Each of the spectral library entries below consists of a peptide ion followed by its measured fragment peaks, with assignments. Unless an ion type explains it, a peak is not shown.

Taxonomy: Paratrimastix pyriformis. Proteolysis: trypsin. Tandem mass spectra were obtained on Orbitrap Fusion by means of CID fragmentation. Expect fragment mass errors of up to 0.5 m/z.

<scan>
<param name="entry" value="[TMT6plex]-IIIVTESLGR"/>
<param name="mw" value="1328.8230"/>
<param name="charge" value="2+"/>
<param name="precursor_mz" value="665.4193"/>
<mz>315.2 343.3 428.4 432.2 433.2 456.3 457.1 541.5 561.4 569.4 656.3 668.5 751.4 761.3 769.5 874.4 875.6 880.6 898.6 967.5 985.6 987.7 1080.7 1155.8</mz>
<intensity>19 49 5 47 4 33 4 4 6 52 35 6 8 33 15 51 5 13 24 8 16 100 8 9</intensity>
<label>"a1" "b1" "a2" "y4" "y4 M+1" "b2" "b2 M+1" "a3" "y5" "b3" "p-H2O++" "b4" "b5-H2O" "y7" "b5" "y8" "y8 M+1" "b6-H2O" "b6" "b7-H2O" "b7" "y9" "b8-H2O" "b9"</label>
</scan>
Reliability: almost certain